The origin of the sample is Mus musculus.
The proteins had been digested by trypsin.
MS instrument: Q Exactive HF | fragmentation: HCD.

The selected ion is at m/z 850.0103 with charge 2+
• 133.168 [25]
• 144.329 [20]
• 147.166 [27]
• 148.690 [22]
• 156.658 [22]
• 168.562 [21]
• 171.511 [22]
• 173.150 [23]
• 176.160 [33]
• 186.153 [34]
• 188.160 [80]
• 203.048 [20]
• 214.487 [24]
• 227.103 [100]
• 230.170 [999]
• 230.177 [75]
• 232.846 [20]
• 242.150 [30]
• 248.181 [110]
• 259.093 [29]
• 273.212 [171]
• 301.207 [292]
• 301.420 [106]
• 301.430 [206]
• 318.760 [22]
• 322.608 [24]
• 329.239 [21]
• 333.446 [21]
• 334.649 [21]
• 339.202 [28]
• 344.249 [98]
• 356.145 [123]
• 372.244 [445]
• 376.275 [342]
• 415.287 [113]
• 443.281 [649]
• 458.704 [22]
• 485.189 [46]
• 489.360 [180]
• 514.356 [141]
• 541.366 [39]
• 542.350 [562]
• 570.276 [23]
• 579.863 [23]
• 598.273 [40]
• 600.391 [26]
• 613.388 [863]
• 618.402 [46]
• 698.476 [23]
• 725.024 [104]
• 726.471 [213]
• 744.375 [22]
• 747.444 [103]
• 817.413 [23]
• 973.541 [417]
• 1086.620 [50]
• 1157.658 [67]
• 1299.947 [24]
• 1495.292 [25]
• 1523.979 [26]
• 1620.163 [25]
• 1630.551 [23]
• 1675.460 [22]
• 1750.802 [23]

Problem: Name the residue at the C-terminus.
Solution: Lysine (K).

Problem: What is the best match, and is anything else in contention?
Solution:
1) (tmt)-AAAVALPEEELK(tmt) [0.99]

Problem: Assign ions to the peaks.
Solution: 227.103 is int PE | 230.170 is tag ion | 242.150 is int AAV | 259.093 is int EE | 273.212 is a1+ | 301.207 is b1+ | 344.249 is a2+ | 356.145 is int PEE | 372.244 is b2+ | 376.275 is y1+ | 415.287 is a3+ | 443.281 is b3+ | 485.189 is int PEEE | 489.360 is y2+ | 514.356 is a4+ | 542.350 is b4+ | 598.273 is int PEEEL | 600.391 is y3-H2O+ | 613.388 is b5+ | 618.402 is y3+ | 698.476 is a6+ | 726.471 is b6+ | 747.444 is y4+ | 973.541 is y6+ | 1086.620 is y7+ | 1157.658 is y8+

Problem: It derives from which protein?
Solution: Rab3 GTPase-activating protein catalytic subunit (Rab3gap1, Q80UJ7), residues 904 to 915.

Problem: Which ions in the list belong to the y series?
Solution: y1, y2, y3, y4, y6, y7 and y8.

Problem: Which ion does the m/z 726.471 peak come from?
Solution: Peak at m/z 726.471, assigned b6+: the first 6 residues (AAAVAL), charge 1+.

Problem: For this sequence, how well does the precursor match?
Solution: The m/z calculates to 850.0057, so the error is +5.4 ppm.